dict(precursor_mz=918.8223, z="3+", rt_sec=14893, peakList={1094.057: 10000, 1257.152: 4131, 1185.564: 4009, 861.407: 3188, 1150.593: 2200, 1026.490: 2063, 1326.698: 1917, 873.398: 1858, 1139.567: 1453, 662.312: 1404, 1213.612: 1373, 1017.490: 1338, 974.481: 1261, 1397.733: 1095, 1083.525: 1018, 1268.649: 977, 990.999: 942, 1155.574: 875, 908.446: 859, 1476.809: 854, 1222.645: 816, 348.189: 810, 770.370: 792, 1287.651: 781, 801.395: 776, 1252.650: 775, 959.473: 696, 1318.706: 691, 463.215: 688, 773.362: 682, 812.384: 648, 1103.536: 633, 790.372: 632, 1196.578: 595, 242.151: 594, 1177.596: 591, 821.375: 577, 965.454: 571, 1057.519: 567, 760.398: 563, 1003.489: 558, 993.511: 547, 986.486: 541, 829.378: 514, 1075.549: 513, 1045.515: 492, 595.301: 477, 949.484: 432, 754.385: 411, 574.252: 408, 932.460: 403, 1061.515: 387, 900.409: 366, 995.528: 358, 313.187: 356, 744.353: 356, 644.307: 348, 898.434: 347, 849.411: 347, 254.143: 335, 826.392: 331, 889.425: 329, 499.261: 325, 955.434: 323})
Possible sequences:
1. IQAAALPLIFDRDENLIAQAQN[+0.9840]GSGK (98%)
Chemical formula: C120H196N34O40; Theoretical neutral mass: 2753.4348 Da; Precursor error: +3.7 ppm; Explained intensity: 43%; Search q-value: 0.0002; Protein's organism: Toxoplasma gondii; Residues the ladder does not order: I1-Q2, F10-D11, R12-L16, A20-Q21, G23-K26
Peak assignments:
| m/z | ion |
|---|---|
| 348.189 | y(4) |
| 463.215 | y(5) |
| 662.312 | y(7) |
| 790.372 | y(8) |
| 861.407 | y(9) |
| 974.481 | y(10) |
| 801.395 | y(15)++ |
| 932.460 | y(17)++ |
| 1045.515 | y(19)++ |
| 1094.057 | y(20)++ |
| 1150.593 | y(21)++ |
| 1257.152 | y(24)++ |
| 242.151 | b(2) |
| 313.187 | b(3) |
| 574.252 | y(6)-NH3 |
| 644.307 | y(7)-H2O |
| 1177.596 | y(22)-NH3++ |

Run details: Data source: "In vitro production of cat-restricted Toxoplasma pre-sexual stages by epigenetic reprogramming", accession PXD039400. Organisms in this study: Homo sapiens and Toxoplasma gondii RH. The sample: strain: RH AP2XII-1 mAID / AP2XI-2 mAID; material: infected human foreskin fibroblast cells; genotype: AP2XII-1 and AP2XI-2 conditional double knockdown (auxin-inducible degron); treatment: indole-3-acetic acid (AP2 depletion); time: 48 h; medium: DMEM with 10% fetal bovine serum. The protein sample was treated with trypsin for digestion. The data come from Q Exactive HF.